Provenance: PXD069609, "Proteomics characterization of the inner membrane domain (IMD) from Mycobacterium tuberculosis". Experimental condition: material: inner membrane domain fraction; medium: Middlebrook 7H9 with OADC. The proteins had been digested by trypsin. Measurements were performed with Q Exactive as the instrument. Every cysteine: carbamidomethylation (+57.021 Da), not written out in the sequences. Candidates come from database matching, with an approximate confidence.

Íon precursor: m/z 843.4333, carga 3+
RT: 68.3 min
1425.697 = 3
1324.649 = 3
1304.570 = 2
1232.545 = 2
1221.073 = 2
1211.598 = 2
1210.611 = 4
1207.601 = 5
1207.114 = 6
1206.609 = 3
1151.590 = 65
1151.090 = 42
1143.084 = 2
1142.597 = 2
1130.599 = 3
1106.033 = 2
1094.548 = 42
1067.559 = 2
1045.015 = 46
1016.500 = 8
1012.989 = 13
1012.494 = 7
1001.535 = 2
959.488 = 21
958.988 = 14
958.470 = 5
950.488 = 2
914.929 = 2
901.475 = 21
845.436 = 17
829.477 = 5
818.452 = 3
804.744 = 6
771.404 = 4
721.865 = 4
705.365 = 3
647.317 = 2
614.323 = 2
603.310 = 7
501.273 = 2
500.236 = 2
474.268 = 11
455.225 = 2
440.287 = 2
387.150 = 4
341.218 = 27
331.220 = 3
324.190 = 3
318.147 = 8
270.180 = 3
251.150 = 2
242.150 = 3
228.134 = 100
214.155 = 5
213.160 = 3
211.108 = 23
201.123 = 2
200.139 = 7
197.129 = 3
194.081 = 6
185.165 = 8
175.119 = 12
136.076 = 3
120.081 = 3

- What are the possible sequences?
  {"VQIVGDDIFVTNPERLEEGIER": "confident"}

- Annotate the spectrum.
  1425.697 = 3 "y12-NH3"
1324.649 = 3 "y11-NH3"
1304.570 = 2 "unknown"
1232.545 = 2 "unknown"
1221.073 = 2 "unknown"
1211.598 = 2 "y10-NH3 iso1"
1210.611 = 4 "y10-NH3"
1207.601 = 5 "y21-NH3^2 iso2"
1207.114 = 6 "y21-NH3^2 iso1"
1206.609 = 3 "y21-NH3^2"
1151.590 = 65 "y20^2 iso1"
1151.090 = 42 "y20^2"
1143.084 = 2 "unknown"
1142.597 = 2 "unknown"
1130.599 = 3 "unknown"
1106.033 = 2 "unknown"
1094.548 = 42 "y19^2"
1067.559 = 2 "unknown"
1045.015 = 46 "y18^2"
1016.500 = 8 "y17^2"
1012.989 = 13 "unknown"
1012.494 = 7 "unknown"
1001.535 = 2 "y8"
959.488 = 21 "y16^2 iso1"
958.988 = 14 "y16^2"
958.470 = 5 "unknown"
950.488 = 2 "unknown"
914.929 = 2 "unknown"
901.475 = 21 "y15^2"
845.436 = 17 "y7"
829.477 = 5 "unknown"
818.452 = 3 "unknown"
804.744 = 6 "unknown"
771.404 = 4 "y13^2"
721.865 = 4 "y12^2"
705.365 = 3 "unknown"
647.317 = 2 "unknown"
614.323 = 2 "y10^2"
603.310 = 7 "y5"
501.273 = 2 "y8^2"
500.236 = 2 "unknown"
474.268 = 11 "y4"
455.225 = 2 "unknown"
440.287 = 2 "b4"
387.150 = 4 "int(VGDD)"
341.218 = 27 "b3"
331.220 = 3 "unknown"
324.190 = 3 "b3-NH3"
318.147 = 8 "unknown"
270.180 = 3 "int(IVG)"
251.150 = 2 "unknown"
242.150 = 3 "int(QI)"
228.134 = 100 "b2"
214.155 = 5 "int(QI-CO)"
213.160 = 3 "int(IV)"
211.108 = 23 "b2-NH3"
201.123 = 2 "int(VT)"
200.139 = 7 "a2"
197.129 = 3 "unknown"
194.081 = 6 "unknown"
185.165 = 8 "int(IV-CO)"
175.119 = 12 "y1"
136.076 = 3 "unknown"
120.081 = 3 "F immonium"

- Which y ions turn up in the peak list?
  y1, y4, y5, y7, y8, y10, y12, y13, y15, y16, y17, y18, y19 and y20.